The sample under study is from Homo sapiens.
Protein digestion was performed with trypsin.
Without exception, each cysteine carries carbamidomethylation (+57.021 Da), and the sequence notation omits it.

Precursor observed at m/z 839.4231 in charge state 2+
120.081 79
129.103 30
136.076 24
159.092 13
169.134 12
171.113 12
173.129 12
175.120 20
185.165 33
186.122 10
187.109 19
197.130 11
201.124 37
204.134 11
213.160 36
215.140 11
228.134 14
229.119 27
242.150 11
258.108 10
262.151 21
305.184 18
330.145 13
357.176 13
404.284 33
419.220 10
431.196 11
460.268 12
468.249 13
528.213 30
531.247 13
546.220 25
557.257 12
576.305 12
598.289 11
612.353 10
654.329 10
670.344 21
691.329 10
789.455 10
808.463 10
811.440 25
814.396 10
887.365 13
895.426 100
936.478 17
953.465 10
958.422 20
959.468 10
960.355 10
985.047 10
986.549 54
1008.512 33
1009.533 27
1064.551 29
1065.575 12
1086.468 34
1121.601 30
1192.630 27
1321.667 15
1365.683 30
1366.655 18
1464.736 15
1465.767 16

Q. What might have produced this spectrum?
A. {"DLQEALLGFDVQSSR": "99%"}

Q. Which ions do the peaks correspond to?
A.
895.43,y8
120.08,immonium F
201.12,a2
1008.51,y9
1121.60,y10
1192.63,y11
229.12,b2
670.34,b6
262.15,y2
175.12,y1
1321.67,y12
357.18,b3
576.31,y5
557.26,b5
691.33,y6